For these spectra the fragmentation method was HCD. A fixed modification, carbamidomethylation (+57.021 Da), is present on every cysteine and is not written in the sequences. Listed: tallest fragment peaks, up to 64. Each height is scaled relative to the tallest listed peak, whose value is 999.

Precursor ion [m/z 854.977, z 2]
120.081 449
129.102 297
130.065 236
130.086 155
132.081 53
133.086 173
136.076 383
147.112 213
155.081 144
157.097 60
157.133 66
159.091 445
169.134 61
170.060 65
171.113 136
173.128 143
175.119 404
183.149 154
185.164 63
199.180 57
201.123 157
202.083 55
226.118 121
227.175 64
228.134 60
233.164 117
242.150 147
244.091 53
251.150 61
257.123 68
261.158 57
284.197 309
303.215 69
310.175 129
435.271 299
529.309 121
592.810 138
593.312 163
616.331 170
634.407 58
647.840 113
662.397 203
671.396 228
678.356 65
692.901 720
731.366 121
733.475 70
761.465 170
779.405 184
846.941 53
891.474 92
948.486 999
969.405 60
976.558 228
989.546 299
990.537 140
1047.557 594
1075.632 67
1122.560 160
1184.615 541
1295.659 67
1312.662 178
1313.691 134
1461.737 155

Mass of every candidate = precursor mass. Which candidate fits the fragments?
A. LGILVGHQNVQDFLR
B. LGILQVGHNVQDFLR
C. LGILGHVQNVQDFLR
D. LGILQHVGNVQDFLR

Selected: D, LGILQHVGNVQDFLR.

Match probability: 99%
Identified fragments: 948.486: y8; 1047.557: y9; 1184.615: y10; 120.081: immonium F; 175.119: y1; 284.197: b3; 435.271: y3; 129.102: int(VG-CO); 662.397: b6; 1312.662: y11; 761.465: b7; 593.312: y10++ 13C; 242.150: int(LQ); 592.810: y10++; 171.113: b2; 233.164: int(FL-CO); 647.840: y11-H2O++; 891.474: y7; 733.475: a7; 678.356: y5; 227.175: int(IL); 228.134: int(VQ); 157.097: int(VG); 261.158: int(FL); 199.180: int(IL-CO); 244.091: int(QD)